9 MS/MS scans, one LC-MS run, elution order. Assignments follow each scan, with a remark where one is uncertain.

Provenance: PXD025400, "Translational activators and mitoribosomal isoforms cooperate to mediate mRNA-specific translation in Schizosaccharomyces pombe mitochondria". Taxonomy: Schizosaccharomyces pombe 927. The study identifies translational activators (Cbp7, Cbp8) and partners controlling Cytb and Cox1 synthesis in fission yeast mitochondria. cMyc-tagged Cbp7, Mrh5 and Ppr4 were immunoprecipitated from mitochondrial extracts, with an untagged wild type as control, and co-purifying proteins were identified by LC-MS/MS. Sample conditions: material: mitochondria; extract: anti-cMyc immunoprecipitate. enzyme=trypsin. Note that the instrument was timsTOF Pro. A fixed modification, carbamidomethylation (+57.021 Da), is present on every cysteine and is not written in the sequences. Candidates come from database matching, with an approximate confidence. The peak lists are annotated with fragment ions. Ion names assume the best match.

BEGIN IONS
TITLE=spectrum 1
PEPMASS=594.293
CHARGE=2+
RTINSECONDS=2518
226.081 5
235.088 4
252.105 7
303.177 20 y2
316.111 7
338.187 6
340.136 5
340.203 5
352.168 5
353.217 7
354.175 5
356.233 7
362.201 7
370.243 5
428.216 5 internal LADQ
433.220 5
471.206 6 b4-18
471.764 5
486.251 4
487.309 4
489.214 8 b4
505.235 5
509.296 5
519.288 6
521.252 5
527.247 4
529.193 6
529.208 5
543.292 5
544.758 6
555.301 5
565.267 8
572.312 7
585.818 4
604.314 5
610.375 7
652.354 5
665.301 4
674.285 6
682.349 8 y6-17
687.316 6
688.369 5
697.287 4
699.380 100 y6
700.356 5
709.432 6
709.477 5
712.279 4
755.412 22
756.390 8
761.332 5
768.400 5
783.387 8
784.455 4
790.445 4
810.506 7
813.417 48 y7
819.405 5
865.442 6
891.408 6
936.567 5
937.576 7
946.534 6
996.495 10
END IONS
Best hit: DMKNPLADQR (probable)
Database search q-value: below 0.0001; Protein match: Meiotically up-regulated gene 190 protein (mug190, Q9USG8); Stretches of unproven order: D1-K3, P5-D8, Q9-R10

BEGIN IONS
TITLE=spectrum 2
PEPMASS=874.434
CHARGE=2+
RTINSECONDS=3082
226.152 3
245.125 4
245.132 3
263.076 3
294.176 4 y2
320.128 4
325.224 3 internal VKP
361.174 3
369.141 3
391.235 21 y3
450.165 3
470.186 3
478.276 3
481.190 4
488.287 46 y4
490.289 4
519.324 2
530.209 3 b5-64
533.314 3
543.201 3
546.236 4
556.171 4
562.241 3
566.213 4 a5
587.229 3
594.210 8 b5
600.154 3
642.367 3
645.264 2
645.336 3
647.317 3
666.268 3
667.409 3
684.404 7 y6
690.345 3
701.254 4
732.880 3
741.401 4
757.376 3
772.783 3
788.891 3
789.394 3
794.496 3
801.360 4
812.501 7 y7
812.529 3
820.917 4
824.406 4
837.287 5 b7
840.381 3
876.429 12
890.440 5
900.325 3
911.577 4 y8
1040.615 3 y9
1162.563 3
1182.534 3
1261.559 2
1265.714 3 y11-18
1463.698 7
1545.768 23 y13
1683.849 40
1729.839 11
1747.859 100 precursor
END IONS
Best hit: TTM(ox)DENEVKPVPPFK (secure)
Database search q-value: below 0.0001; Protein match: Probable succinate dehydrogenase [ubiquinone] flavoprotein subunit, mitochondrial (sdh1, Q9UTJ7); Stretches of unproven order: M3-E5, P10-V11, F14-K15

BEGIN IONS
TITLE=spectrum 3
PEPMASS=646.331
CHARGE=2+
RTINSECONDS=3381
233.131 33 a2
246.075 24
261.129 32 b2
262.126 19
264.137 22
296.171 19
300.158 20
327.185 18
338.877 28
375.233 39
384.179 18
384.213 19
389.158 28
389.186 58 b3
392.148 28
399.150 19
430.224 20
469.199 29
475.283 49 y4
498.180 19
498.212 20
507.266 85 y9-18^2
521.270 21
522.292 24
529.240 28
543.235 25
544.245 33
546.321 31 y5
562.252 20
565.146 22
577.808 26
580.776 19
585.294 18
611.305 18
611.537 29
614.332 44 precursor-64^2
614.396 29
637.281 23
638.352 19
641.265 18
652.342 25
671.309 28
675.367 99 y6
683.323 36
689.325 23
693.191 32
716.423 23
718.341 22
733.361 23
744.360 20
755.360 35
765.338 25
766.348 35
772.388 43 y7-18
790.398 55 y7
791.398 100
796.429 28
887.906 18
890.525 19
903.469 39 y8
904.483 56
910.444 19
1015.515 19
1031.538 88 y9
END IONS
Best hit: M(ox)IQIDEANITK (secure)
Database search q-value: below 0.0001; Protein match: Abhydrolase domain-containing protein C22H12.03 (SPAC22H12.03, O94437); Stretches of unproven order: M1-I2, N8-K11

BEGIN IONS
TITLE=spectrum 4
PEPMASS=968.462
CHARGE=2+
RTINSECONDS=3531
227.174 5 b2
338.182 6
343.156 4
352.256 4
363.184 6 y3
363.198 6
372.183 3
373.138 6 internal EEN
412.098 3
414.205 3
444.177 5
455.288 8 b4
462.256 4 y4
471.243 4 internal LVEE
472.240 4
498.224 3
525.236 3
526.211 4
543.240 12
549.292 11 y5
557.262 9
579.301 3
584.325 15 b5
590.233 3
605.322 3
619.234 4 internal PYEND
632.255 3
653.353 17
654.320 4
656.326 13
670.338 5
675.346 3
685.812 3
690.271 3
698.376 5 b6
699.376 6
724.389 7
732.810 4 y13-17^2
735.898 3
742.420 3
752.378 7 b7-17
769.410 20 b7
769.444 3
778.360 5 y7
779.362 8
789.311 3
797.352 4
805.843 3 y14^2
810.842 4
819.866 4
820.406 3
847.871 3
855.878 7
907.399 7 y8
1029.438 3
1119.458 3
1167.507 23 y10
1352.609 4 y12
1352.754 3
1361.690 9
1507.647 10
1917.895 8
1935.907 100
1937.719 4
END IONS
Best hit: ILVEENAPYENDSVSEK (secure)
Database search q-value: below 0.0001; Protein match: 1,3-beta-glucan synthase component bgs4 (bgs4, O74475); Stretches of unproven order: P8-Y9, N11-D12, S15-K17

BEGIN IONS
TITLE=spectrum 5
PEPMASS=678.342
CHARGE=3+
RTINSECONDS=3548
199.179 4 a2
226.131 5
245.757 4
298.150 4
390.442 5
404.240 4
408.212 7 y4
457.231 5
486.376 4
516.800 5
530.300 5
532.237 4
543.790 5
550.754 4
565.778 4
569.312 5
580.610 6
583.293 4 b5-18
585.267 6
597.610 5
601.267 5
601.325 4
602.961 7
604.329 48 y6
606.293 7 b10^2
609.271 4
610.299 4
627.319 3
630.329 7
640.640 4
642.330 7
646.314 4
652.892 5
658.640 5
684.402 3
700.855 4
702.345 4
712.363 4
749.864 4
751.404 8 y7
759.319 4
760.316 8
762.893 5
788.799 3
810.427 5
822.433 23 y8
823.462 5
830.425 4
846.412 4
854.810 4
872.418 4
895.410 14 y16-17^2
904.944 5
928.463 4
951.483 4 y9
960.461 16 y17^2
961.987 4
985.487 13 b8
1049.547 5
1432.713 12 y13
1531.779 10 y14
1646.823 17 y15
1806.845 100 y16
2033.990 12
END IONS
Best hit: LLCDVNRNPEAFPVSSSK (secure)
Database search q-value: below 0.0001; Protein match: Putative 3-oxoacyl-[acyl-carrier-protein] synthase, mitochondrial (SPBC887.13c, O94297); Stretches of unproven order: N6-N8, P13-V14, S15-K18

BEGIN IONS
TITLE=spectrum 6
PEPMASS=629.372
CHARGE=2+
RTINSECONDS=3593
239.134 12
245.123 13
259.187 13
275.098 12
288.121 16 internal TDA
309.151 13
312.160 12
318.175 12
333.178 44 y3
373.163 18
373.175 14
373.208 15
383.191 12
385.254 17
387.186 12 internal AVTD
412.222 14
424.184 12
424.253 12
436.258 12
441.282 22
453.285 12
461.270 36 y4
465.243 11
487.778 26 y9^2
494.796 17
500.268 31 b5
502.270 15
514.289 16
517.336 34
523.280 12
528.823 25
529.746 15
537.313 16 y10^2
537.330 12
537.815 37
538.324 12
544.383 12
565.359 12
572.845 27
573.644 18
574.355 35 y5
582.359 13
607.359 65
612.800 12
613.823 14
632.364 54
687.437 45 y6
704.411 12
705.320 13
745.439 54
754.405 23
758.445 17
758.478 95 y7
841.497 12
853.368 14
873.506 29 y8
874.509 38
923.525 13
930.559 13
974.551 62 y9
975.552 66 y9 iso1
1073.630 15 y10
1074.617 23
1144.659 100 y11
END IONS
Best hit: IAVTDALLKGEK (secure)
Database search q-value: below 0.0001; Protein match: Uncharacterized metal transporter C1020.03 (SPCC1020.03, O59758); Stretches of unproven order: G10-K12

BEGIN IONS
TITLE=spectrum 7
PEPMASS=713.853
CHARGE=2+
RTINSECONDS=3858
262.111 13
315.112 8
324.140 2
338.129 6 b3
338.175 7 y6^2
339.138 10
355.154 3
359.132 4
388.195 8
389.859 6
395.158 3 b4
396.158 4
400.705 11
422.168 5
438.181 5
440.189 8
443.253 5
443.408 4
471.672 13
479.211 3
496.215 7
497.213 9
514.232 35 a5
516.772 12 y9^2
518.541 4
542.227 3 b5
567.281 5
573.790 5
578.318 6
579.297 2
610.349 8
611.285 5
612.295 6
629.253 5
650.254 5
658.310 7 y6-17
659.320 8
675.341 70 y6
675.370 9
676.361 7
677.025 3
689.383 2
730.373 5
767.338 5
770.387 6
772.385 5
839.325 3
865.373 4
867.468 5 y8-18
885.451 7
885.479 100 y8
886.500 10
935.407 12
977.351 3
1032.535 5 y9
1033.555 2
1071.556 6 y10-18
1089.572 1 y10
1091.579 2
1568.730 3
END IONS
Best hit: SSYGFPIPQTSSR (probable)
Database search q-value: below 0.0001; Protein match: Uncharacterized protein C13E7.11 (SPBC13E7.11, O14364); Stretches of unproven order: S1-Y3, P6-I7, P8-R13

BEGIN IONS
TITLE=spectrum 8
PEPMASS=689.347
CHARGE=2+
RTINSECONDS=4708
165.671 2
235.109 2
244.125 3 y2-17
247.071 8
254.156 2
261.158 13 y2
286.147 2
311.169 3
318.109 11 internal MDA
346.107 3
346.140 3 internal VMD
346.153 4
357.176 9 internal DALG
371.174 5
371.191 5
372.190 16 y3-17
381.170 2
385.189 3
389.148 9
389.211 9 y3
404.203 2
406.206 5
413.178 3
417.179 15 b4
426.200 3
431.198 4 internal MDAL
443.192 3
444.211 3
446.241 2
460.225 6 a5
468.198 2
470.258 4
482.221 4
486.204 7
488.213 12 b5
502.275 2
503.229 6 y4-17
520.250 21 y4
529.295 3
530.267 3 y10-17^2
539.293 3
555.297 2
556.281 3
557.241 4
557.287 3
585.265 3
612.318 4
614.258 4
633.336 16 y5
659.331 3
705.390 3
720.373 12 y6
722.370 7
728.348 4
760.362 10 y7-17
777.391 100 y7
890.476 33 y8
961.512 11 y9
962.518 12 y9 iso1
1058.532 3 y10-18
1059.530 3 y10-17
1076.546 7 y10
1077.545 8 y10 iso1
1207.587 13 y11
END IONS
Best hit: AVMDALGSIMQNK (secure)
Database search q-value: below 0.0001; Protein match: Serine hydroxymethyltransferase, mitochondrial (shm2, Q10104); Stretches of unproven order: A1-V2, N12-K13

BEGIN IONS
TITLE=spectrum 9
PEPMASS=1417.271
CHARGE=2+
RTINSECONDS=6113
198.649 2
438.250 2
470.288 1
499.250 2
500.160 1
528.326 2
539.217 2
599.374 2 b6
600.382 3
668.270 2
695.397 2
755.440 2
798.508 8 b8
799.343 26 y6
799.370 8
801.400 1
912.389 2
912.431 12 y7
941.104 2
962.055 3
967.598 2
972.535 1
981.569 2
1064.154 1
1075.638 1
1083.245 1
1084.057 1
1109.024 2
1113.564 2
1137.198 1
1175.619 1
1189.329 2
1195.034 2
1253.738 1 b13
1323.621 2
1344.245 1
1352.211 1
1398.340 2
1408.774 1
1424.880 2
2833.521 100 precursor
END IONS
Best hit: VVSSLLAKPASTVAVGNLDVLPYYDEL (uncertain)